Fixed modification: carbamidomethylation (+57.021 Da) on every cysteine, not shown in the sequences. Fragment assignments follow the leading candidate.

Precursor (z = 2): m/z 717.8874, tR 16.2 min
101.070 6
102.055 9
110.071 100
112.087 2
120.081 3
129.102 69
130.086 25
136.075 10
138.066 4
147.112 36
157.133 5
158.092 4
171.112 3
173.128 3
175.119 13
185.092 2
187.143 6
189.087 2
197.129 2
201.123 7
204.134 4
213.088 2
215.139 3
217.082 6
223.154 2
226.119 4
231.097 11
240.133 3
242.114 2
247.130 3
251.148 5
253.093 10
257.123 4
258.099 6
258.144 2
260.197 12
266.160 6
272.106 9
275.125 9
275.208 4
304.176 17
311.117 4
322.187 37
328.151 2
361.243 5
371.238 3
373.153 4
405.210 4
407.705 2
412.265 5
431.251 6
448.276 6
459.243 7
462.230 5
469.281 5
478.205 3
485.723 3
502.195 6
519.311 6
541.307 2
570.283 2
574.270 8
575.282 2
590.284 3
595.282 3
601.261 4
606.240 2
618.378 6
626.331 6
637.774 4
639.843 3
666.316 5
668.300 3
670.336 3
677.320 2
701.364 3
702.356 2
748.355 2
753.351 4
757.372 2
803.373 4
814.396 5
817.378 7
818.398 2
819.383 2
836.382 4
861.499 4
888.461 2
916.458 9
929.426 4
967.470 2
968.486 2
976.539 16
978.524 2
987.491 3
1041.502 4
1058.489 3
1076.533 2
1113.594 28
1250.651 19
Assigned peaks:
ion	m/z
y1	147.112
y2	260.197
y3	361.243
y4	448.276
y5	519.311
y6	618.378
y8	861.499
y8^2	431.251
y9	976.539
y10	1113.594
y11	1250.651
b3	322.187
b4	459.243
b5	574.270
b6	702.356
b7	817.378
b8	916.458
b9	987.491
y1-H2O	129.102
y1-NH3	130.086
b3-H2O	304.176
a2	157.133
a8	888.461
internal VA	171.112
internal TL-CO	187.143
internal ST	189.087
internal TL-H2O	197.129
internal TL	215.139
internal LH-CO	223.154
internal VAS-H2O	240.133
internal HH-CO	247.130
internal LH	251.148
internal HD	253.093
internal VAS	258.144
internal HH	275.125
H immonium	110.071
Candidate sequences:
1) ALHHDKDVASTLK [almost certain]
Modified residues: none
Elemental formula: C62H103N19O20
Mass error: -1.7 ppm
Share of listed intensity explained: 66%
Bond coverage: 11 of 12
Protein match: Dynein light chain (c3412_g1_i1, A0A146MGF5)
Location: 31-43
Organism: Schistosoma mansoni
Observed mass: 1433.760 Da

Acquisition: The biological source of the sample is Schistosoma mansoni. The study maps the proteins of the esophagus and gut of adult Schistosoma mansoni to find vaccine candidates targeted by protective immunity. Dissected esophageal fragments and male heads were compared by shotgun proteomics with the posterior third of the male body, used as a reference proteome for relative quantification. Experimental condition: material: male head; time: adult, 45 days after mouse infection; sex: male. Digestion: trypsin.